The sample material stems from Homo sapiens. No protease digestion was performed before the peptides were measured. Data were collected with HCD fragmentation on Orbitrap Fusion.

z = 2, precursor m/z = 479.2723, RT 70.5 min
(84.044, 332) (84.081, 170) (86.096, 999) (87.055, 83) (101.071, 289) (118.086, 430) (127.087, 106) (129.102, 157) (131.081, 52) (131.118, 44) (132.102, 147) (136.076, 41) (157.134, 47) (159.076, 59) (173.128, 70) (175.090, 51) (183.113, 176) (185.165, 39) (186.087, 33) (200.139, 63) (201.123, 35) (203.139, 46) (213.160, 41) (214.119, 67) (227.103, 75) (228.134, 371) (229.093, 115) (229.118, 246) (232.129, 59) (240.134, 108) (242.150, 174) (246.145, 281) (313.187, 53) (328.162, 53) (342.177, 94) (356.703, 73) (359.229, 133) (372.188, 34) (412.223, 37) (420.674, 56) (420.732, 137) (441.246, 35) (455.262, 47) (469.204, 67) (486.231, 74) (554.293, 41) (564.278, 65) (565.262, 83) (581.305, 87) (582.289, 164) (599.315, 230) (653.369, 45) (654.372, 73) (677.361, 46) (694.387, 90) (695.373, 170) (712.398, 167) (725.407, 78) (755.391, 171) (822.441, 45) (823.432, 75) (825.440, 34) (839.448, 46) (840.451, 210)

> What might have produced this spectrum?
{"GTVNNIIQV": "very strong"}

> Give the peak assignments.
| m/z | ion |
|---|---|
| 84.044 | immonium Q-NH3 |
| 86.096 | immonium L/I |
| 87.055 | immonium N |
| 101.071 | immonium Q |
| 118.086 | y(1) |
| 131.081 | a(2) |
| 159.076 | b(2) |
| 173.128 | internal TV-CO |
| 183.113 | internal TV-H2O |
| 201.123 | internal TV |
| 214.119 | internal VN |
| 228.134 | y(2)-H2O |
| 229.093 | internal NN |
| 229.118 | y(2)-NH3 |
| 240.134 | b(3)-H2O |
| 242.150 | internal IQ |
| 246.145 | y(2) |
| 328.162 | internal VNN |
| 342.177 | internal NNI |
| 359.229 | y(3) |
| 372.188 | b(4) |
| 441.246 | internal VNNI |
| 455.262 | internal NNII |
| 469.204 | b(5)-NH3 |
| 486.231 | b(5) |
| 581.305 | b(6)-H2O |
| 582.289 | b(6)-NH3 |
| 599.315 | b(6) |
| 694.387 | b(7)-H2O |
| 695.373 | b(7)-NH3 |
| 712.398 | b(7) |
| 822.441 | b(8)-H2O |
| 823.432 | b(8)-NH3 |
| 840.451 | b(8) |

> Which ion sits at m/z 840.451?
The signal at m/z 840.451 is annotated b(8): the first 8 residues (GTVNNIIQ), charge 1+.